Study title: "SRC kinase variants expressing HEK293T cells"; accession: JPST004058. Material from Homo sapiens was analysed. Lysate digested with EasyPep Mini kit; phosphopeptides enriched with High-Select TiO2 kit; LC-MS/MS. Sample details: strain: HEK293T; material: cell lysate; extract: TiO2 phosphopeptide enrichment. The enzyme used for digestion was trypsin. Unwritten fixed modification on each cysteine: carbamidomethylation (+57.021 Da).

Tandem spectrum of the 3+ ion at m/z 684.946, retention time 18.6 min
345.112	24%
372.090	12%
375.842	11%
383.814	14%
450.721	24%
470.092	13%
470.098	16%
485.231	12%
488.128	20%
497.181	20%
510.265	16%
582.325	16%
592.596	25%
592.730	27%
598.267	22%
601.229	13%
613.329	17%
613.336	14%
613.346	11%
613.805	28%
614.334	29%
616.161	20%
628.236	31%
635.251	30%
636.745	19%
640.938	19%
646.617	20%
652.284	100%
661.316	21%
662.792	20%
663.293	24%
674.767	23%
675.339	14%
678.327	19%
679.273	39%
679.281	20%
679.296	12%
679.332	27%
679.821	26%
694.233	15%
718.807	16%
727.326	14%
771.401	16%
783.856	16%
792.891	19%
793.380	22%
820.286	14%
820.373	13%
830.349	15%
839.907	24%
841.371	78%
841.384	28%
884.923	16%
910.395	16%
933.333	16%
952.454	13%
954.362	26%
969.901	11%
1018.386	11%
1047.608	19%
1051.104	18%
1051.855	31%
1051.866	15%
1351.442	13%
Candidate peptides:
1) Y(ph)QDIEKES(ph)ESASELHK	98%
Mods: phosphorylation on Y1 and phosphorylation on S8
Formula: C80H127N21O38P2
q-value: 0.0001
From protein: Chromodomain-helicase-DNA-binding protein 1-like (CHD1L, Q86WJ1)
Protein positions: 237-252
Taxon: Homo sapiens
Precursor neutral mass: 2051.816 Da
Order not shown by the fragments: Y1-Q2, I4-E5, K6-S8, S10-A11, S12-K16
Peak labels:
372.090	b2
450.721	y8(2+)
470.098	b3-NH3
485.231	y9-H3PO4(2+)
592.730	b9-H3PO4(2+)
613.329	y5
613.805	y11-H3PO4(2+)
652.284	precursor-H3PO4(3+)
662.792	y11(2+)
663.293	y11(2+) M+1
678.327	y12-H3PO4(2+)
679.273	precursor-NH3(3+)
718.807	y12-NH3(2+)
771.401	y7
783.856	y13(2+)
820.286	b13-NH3(2+)
841.371	y14(2+)
1351.442	b10-H2O